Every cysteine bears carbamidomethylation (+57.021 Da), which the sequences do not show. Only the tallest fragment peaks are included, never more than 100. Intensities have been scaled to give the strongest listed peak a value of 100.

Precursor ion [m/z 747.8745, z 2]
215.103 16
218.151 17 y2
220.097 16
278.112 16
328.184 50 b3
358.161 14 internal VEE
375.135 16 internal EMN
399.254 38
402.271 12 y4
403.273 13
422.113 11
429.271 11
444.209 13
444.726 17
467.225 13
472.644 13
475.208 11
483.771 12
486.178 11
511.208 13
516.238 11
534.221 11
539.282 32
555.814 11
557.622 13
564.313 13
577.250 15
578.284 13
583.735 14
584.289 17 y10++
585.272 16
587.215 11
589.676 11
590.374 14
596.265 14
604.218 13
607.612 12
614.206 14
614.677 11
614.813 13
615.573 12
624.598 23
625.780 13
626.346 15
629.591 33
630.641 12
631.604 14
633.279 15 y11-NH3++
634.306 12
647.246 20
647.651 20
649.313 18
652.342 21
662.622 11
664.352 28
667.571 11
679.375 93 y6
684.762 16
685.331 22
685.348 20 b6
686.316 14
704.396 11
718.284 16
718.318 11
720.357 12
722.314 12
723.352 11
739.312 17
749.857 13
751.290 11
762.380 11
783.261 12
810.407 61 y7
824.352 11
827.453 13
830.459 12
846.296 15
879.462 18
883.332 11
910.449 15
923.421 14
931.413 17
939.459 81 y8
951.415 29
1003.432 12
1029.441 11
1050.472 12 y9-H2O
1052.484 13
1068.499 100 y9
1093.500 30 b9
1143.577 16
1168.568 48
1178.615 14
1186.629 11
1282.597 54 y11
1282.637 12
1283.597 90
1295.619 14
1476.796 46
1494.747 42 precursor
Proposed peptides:
- LVDVEEMNYLAAK - very strong
Molecular formula: C66H107N15O22S | Share of listed intensity explained: 31% | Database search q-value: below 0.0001 | Protein match: Long-chain-fatty-acid--CoA ligase (ACSL1, A0AAA9TPD6) | Protein positions: 562-574 | Neutral mass: 1493.734 Da

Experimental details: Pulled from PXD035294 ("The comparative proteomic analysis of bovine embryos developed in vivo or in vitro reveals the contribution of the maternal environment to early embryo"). Organism of origin: Bos taurus. The digestion used trypsin. Spectra were acquired on timsTOF.